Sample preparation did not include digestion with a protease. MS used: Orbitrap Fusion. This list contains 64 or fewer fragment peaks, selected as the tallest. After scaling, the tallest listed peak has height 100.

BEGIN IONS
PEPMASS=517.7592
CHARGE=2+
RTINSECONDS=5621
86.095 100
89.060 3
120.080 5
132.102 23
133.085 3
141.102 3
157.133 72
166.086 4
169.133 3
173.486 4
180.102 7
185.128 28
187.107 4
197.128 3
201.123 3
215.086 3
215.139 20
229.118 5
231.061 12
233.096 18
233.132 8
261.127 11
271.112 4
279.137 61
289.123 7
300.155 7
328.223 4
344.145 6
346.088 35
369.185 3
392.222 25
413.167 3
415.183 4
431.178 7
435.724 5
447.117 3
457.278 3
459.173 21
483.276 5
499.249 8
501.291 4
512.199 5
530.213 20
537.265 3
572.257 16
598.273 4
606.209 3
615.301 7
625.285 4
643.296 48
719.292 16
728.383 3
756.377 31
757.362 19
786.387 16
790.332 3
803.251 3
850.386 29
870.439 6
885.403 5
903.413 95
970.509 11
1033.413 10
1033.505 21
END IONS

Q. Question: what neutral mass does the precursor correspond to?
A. By the relation M = (m/z − 1.00728) × 2, M is 1033.504 Da.

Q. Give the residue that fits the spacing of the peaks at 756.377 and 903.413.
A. Measured gap 147.036 versus residue mass 147.035: a match to methionine (M) with oxidation.

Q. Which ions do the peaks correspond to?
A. y1 = 132.10, y2 = 279.14, y3 = 392.22, y7 = 850.39, b2 = 185.13, b3 = 300.16, b4 = 415.18, b5 = 530.21, b6 = 643.30, b7 = 756.38, b8 = 903.41, y2-CH4SO = 215.14, y2-H2O = 261.13, y3-CH4SO = 328.22, y7-CH4SO = 786.39, b5-H2O = 512.20, b6-H2O = 625.29, b8-H2O = 885.40, a2 = 157.13, a6 = 615.30, a7 = 728.38, internal-ID-CO = 201.12, internal-ID = 229.12, internal-DD = 231.06, internal-IDD = 344.15, internal-DDD = 346.09, internal-IDDD = 459.17, L/I immonium = 86.10

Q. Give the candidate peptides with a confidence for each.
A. AIDDDIIM(ox)L, 99%